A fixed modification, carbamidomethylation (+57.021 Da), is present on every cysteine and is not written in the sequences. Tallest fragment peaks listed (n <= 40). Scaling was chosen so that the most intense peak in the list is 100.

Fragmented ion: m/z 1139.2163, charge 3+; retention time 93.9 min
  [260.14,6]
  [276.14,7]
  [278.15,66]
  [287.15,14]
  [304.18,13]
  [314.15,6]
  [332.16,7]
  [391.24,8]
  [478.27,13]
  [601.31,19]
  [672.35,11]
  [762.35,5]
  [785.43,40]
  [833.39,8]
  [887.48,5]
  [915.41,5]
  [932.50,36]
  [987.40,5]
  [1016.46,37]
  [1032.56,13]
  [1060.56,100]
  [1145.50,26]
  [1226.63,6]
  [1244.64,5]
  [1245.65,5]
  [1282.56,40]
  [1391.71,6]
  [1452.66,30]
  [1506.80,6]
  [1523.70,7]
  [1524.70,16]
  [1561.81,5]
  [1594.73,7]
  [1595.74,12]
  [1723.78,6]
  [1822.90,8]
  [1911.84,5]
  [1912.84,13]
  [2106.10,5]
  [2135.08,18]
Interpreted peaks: 260.14 [y2-H2O], 276.14 [internal FQ], 278.15 [y2], 287.15 [b2-NH3], 304.18 [b2], 314.15 [internal PSF-H2O], 332.16 [internal PSF], 391.24 [y3], 478.27 [y4], 601.31 [b5], 672.35 [b6], 762.35 [y13++], 785.43 [b7], 915.41 [y7], 932.50 [b8], 1016.46 [y8], 1032.56 [a9], 1060.56 [b9], 1145.50 [y9], 1226.63 [b11-H2O], 1244.64 [b11], 1245.65 [b11 iso1], 1282.56 [y10], 1391.71 [b12], 1452.66 [y12], 1523.70 [y13], 1561.81 [b14], 1594.73 [y14], 1595.74 [y14 iso1], 1723.78 [y15], 1911.84 [y17]
Best candidate: FRAPEALFQPSFLGMEAAGIHETCYNSIMK
How sure: near certain, 99%
Bond coverage: 21 of 29
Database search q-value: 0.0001
Observed mass: 3414.627 Da

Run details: Proteins were digested with trypsin. Spectra were acquired on Q Exactive.